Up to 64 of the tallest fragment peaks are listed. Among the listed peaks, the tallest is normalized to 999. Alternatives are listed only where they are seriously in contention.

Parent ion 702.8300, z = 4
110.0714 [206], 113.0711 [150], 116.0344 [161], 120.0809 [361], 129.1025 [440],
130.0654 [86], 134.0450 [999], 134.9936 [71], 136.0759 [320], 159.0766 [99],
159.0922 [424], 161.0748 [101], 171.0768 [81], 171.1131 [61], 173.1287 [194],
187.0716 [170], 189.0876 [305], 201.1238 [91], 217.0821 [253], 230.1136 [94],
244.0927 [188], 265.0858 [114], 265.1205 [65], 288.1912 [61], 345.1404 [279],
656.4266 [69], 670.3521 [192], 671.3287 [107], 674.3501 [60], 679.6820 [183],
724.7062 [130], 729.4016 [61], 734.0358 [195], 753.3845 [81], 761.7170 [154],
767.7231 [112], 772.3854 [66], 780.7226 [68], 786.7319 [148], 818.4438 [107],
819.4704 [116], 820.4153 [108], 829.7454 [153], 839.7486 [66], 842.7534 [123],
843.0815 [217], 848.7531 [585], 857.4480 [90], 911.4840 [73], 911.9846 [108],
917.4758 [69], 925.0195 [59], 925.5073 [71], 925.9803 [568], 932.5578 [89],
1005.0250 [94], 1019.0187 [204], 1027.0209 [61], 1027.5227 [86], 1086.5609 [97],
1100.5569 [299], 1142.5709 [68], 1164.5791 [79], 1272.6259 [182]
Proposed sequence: SEQFTAMFRRKAFLHWYTGEGMD
Match probability: 0.99
Chemical formula: C127H182N34O35S2
Error: -1.4 ppm
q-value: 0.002
Precursor neutral mass: 2807.291 Da
Residues whose order the peaks leave open: S1-E2, F4-L14
Peak identities: 134.05 = y1 +D | 265.09 = y2 +M | 217.08 = b2 +SE | 345.14 = b3 +Q | 857.45 = b14²⁺ | 925.98 = b15²⁺ +H | 1019.02 = b16²⁺ +W | 679.68 = b16³⁺ | 1100.56 = b17²⁺ +Y | 734.04 = b17³⁺ | 767.72 = b18³⁺ +T | 786.73 = b19³⁺ +G | 829.75 = b20³⁺ +E | 1272.63 = b21²⁺ +G | 848.75 = b21³⁺ | 116.03 = y1-H2O | 917.48 = b15-NH3²⁺ | 1142.57 = b18-NH3²⁺ | 189.09 = a2 | 159.08 = int(TG) | 187.07 = int(GE) | 244.09 = int(GEG) | 265.12 = int(YT) | 110.07 = immonium H | 120.08 = immonium F | 136.08 = immonium Y | 159.09 = immonium W

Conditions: Organisms in this study: Escherichia coli and Homo sapiens. Recorded for this sample: strain: A549; material: cells. No digest: the peptides were measured without adding a protease. The instrument was Orbitrap Exploris 480, and the fragmentation method was HCD.